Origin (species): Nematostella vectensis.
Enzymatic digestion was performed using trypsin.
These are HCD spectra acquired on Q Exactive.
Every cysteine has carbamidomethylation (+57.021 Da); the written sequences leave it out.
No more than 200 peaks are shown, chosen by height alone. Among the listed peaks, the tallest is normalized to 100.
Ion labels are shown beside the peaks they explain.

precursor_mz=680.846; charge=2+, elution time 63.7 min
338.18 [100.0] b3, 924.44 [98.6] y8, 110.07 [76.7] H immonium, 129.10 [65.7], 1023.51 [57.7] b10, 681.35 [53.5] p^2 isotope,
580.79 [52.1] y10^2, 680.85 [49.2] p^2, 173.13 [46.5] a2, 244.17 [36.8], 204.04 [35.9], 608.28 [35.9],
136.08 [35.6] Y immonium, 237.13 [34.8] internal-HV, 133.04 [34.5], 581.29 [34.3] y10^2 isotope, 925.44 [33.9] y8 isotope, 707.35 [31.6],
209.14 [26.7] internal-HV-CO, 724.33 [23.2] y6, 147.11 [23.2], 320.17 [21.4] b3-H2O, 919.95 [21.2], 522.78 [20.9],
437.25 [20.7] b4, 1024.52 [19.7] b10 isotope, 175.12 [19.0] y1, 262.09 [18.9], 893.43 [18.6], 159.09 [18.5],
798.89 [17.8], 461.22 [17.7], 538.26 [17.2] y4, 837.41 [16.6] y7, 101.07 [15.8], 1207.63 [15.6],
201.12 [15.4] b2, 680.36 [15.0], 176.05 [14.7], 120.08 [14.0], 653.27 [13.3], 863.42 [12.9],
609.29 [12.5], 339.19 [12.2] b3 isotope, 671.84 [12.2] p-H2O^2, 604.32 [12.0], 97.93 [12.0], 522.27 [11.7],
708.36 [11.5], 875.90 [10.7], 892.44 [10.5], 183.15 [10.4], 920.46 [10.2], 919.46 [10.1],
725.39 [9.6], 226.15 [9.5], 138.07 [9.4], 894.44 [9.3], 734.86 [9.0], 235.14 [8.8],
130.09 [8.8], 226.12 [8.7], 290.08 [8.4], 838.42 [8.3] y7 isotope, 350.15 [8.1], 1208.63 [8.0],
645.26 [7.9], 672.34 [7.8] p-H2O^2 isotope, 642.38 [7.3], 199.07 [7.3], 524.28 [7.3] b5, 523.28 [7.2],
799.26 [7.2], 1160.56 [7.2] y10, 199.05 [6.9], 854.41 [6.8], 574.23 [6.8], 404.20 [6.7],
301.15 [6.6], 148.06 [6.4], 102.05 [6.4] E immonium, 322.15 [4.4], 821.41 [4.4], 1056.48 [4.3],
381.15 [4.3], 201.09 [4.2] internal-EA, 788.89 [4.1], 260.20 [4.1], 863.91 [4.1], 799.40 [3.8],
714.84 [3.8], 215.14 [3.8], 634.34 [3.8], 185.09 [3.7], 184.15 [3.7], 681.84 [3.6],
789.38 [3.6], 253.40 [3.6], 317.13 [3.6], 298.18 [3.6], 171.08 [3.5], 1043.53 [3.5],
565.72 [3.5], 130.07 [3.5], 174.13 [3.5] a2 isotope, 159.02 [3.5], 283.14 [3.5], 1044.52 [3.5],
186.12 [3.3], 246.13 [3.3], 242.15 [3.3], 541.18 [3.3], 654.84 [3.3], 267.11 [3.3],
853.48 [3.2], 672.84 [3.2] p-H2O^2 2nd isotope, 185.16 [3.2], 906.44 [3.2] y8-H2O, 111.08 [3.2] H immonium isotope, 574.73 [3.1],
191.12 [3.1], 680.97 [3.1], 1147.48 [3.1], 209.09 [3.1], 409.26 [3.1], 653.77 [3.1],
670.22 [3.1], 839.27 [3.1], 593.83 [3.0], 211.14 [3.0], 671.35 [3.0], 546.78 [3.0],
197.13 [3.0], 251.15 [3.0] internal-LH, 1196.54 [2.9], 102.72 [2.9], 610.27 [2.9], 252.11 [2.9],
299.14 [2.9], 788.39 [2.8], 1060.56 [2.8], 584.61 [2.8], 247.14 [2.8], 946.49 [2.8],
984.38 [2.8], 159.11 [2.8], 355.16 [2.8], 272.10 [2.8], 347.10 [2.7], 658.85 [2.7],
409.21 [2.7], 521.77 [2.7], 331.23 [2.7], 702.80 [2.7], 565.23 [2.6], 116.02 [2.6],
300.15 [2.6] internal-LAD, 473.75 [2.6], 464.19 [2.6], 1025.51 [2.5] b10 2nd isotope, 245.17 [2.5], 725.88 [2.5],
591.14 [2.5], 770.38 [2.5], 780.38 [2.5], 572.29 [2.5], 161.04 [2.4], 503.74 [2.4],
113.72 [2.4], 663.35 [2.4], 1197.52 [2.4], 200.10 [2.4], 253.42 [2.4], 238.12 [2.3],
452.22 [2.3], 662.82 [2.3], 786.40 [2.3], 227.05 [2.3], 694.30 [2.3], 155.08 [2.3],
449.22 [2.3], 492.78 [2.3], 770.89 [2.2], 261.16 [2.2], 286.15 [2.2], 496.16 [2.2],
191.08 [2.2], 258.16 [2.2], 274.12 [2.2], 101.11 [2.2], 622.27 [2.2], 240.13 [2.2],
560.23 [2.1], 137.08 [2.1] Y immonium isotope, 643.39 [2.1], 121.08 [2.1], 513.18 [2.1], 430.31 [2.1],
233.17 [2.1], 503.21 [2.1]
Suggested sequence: SLHVSLADEAYR, probability 0.99
Matched intensity: 46%
Backbone bonds with an ion: 8 of 11
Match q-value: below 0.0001
Measured neutral mass: 1359.677 Da
Residues the ladder does not order: S1-L2, A7-D8, E9-A10